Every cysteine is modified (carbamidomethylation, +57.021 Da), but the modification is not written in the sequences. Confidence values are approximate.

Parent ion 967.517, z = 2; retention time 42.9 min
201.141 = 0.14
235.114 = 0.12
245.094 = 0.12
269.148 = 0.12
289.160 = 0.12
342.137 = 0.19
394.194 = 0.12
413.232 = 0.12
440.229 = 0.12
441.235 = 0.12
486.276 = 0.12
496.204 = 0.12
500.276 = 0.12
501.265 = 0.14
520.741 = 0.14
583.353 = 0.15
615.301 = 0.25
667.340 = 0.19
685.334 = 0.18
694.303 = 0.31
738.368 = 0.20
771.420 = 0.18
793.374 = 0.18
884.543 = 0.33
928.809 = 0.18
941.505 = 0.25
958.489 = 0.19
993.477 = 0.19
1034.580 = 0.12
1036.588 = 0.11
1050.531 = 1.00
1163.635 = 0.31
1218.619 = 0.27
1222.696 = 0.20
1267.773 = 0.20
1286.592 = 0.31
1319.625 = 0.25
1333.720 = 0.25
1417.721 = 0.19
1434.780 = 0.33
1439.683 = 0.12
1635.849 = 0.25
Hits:
* LSLWTGLLGTVVYNQNR (confidence 0.99)
Mods: none
Matched intensity: 50%
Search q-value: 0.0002
Peaks accounted for: y2+ = 289.160, b4+ = 500.276, y12++ = 667.340, y5+ = 694.303, b7+ = 771.420, y6+ = 793.374, b8+ = 884.543, b9+ = 941.505, parent-H2O++ = 958.489, y8+ = 993.477, y9+ = 1050.531, y10+ = 1163.635, b12-H2O+ = 1222.696, y12+ = 1333.720, y13-NH3+ = 1417.721, y13+ = 1434.780

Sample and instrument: Origin (species): Klebsiella pneumoniae subsp. pneumoniae KP5-1. Shotgun proteomics of clinical Klebsiella pneumoniae isolates, comparing isolates that produce extended-spectrum beta-lactamase (ESBL) with non-producers. The digestion used trypsin. The instrument used was TripleTOF 5600.